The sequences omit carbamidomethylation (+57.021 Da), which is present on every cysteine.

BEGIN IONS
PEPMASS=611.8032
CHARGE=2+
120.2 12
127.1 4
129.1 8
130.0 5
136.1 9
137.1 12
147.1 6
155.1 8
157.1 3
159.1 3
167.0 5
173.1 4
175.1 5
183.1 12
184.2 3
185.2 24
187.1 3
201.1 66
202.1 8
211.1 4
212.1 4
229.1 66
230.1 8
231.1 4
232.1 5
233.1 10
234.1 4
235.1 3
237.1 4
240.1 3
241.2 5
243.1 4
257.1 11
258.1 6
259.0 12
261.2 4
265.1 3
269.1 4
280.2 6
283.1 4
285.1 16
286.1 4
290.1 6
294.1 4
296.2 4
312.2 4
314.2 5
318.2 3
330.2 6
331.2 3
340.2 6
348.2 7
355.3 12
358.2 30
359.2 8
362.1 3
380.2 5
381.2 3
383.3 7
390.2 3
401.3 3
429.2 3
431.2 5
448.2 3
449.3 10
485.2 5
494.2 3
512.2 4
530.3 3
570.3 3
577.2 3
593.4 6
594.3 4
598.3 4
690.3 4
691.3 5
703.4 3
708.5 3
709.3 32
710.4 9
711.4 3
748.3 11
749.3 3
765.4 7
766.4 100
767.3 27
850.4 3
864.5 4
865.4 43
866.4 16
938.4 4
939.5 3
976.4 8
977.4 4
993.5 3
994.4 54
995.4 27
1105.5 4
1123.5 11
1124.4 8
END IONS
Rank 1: VEEVGPYTYR[Label:13C(6)15N(4)] (prob. 99%)
Formula: C49[13C]6H81N9[15N]4O18
Monoisotopic mass: 1221.5905 Da
Precursor mass error: +1.1 ppm
Share of listed intensity explained: 62%
Cleavages seen: 8 of 9
Fragment ions: 185.2 y1, 348.2 y2, 449.3 y3, 709.3 y5, 355.3 y5 2+, 766.4 y6, 865.4 y7, 994.4 y8, 1123.5 y9, 229.1 b2, 358.2 b3, 431.2 y3-H2O, 691.3 y5-H2O, 748.3 y6-H2O, 1105.5 y9-H2O, 211.1 b2-H2O, 340.2 b3-H2O, 593.4 b6-H2O, 201.1 a2, 429.2 a4, 136.1 imm. Y, 359.2 b3 M+1, 710.4 y5 M+1, 767.3 y6 M+1, 866.4 y7 M+1, 995.4 y8 M+1, 1124.4 y9 M+1

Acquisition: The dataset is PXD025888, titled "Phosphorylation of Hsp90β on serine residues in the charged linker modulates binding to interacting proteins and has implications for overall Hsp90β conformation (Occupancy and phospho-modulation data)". The sample material stems from Homo sapiens. Data were collected on Orbitrap Fusion. The fragment scans are low resolution (about ±0.5 m/z).